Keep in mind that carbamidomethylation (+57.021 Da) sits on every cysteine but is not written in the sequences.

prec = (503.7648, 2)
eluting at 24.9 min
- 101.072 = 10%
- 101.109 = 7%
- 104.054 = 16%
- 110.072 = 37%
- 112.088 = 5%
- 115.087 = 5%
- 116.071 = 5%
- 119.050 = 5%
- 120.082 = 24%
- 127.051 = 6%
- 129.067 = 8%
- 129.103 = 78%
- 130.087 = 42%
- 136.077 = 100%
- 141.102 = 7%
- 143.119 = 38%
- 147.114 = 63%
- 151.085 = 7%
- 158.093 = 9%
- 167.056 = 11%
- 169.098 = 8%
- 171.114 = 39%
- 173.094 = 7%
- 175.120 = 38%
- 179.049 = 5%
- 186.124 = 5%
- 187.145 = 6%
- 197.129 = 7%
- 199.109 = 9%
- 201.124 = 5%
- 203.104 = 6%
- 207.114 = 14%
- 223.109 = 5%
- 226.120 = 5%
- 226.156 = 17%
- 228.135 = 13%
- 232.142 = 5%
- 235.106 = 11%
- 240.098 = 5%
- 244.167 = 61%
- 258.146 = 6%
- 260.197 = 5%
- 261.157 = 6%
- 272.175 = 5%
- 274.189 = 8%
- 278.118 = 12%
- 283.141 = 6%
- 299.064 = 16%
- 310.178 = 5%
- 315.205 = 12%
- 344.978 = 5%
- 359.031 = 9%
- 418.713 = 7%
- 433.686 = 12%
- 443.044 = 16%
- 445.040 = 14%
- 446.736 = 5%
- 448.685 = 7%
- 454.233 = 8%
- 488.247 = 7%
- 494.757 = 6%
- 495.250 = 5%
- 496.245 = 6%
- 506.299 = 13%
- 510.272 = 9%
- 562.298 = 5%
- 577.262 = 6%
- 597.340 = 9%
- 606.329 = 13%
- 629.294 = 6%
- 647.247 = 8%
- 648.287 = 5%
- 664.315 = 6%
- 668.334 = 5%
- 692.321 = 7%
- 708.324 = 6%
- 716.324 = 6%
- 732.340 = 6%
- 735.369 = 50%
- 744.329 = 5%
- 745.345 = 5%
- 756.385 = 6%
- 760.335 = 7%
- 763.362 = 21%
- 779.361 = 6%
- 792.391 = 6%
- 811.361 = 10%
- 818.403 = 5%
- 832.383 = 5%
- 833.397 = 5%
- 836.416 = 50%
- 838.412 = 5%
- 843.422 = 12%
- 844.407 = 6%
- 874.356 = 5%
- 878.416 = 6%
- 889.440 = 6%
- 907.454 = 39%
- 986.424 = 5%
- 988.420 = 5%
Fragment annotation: {"101.109": "imm(K)", "129.103": "y1-H2O", "130.087": "y1-NH3", "143.119": "a2", "147.114": "y1", "171.114": "b2", "226.156": "y2-H2O", "244.167": "y2", "315.205": "y3", "418.713": "y8^2", "454.233": "y9^2", "494.757": "precursor-H2O^2", "495.250": "precursor-NH3^2", "692.321": "b7", "735.369": "y7", "763.362": "b8", "818.403": "y8-H2O", "836.416": "y8", "889.440": "y9-H2O", "907.454": "y9"}
Best candidate: VATETPAAPK plus a sodium ion in place of a proton (+21.982 Da), site not determined (confidence 90%)
From protein: Uncharacterized protein (CAALFM_C601210WA, A0A1D8PPK2) | Protein's organism: Candida albicans | Measured neutral mass: 1005.515 Da

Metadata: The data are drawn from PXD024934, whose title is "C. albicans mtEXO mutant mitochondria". The biological source of the sample is Candida albicans. Experimental condition: material: isolated mitochondria; extract: FASP trypsin digest. Protein digestion was performed with trypsin. Instrument used: LTQ Orbitrap Elite. Fragmentation used: HCD.